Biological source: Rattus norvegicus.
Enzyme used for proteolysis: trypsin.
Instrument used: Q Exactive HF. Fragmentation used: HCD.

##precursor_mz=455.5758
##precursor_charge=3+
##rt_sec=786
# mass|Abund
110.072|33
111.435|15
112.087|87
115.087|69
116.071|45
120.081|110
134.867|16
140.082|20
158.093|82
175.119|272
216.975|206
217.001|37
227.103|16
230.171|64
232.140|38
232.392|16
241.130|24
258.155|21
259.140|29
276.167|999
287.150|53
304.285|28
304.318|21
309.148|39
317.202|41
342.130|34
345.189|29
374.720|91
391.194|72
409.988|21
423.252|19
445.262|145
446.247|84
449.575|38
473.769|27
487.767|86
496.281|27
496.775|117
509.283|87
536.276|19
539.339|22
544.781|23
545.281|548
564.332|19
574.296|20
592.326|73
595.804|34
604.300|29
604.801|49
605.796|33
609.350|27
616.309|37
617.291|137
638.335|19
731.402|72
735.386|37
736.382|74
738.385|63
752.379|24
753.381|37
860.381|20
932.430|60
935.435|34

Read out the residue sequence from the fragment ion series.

A neutral mass of 1363.706 Da follows from the precursor at m/z 455.5758 with charge 3+.

Start at 19.018 (water plus a proton) and follow the y series from the C-terminus:
y1 175.119: +156.101 = R
y2 276.167: +101.048 = T
y3 391.194: +115.027 = possibly D
y5 617.291: +226.097 = a gap that fits E + P (order open)
Going from the last y ion to the whole peptide (MH+): 747.42 = a stretch that the mass alone does not identify

b series from the N-terminal end, starting value H+ (1.007):
b1 317.202: +316.195 = S with the terminal +229.16
b2 445.262: +128.060 = Q
b3 592.326: +147.064 = F

Given the precursor mass, the b ion at 592.326 and the y ion at 617.291 break bonds that are 156.10 apart: R

Partial sequence: [+229.1629]-SQFR<226.097><115.027>TR.

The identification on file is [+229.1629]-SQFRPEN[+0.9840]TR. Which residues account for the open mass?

226.097: PE, 226.095 by calculation
115.027: N[+0.9840], 115.027 by calculation
Peptide mass: 1363.705 Da (calculated).

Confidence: 99%
Explained peaks: 112.087 is immonium R-NH3; 120.081 is immonium F; 158.093 is y1-NH3; 175.119 is y1; 227.103 is int. PE; 230.171 is intact tag; 258.155 is y2-H2O; 259.140 is y2-NH3; 276.167 is y2; 309.148 is y5++; 317.202 is b1; 342.130 is int. PEN[+0.9840]; 374.720 is b4++; 391.194 is y3; 445.262 is b2; 449.575 is precursor-H2O+++; 487.767 is b6++; 536.276 is b7-H2O++; 545.281 is b7++; 564.332 is a3; 592.326 is b3; 595.804 is b8++; 617.291 is y5; 731.402 is b4-NH3